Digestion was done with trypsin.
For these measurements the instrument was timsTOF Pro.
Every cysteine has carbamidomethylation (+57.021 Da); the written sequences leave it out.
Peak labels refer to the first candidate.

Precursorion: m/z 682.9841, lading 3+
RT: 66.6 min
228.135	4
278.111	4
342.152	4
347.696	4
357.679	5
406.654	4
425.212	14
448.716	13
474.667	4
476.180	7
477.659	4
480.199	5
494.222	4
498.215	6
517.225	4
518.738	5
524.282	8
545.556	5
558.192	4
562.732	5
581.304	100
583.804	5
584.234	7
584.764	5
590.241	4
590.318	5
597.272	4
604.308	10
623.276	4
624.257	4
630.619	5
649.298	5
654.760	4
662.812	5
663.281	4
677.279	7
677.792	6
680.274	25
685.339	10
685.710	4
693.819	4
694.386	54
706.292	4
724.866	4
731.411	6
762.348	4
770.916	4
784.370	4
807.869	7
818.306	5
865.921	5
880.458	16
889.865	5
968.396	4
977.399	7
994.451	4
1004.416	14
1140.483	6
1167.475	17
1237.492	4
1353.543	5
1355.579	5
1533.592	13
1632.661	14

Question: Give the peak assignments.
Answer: 425.212 y3 | 524.282 y4 | 581.304 y5 | 694.386 y6 | 347.696 y6^2 | 880.458 y7 | 278.111 b2 | 597.272 b4 | 1004.416 b7 | 1167.475 b8 | 584.234 b8^2 | 1353.543 b9 | 677.279 b9^2

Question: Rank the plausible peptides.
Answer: YNRYEDYYWIGVSYR
ID confidence: secure, 99%

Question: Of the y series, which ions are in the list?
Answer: y3, y4, y5, y6 and y7.

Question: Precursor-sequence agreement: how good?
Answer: m/z (calc) = 682.9830; error = +1.6 ppm.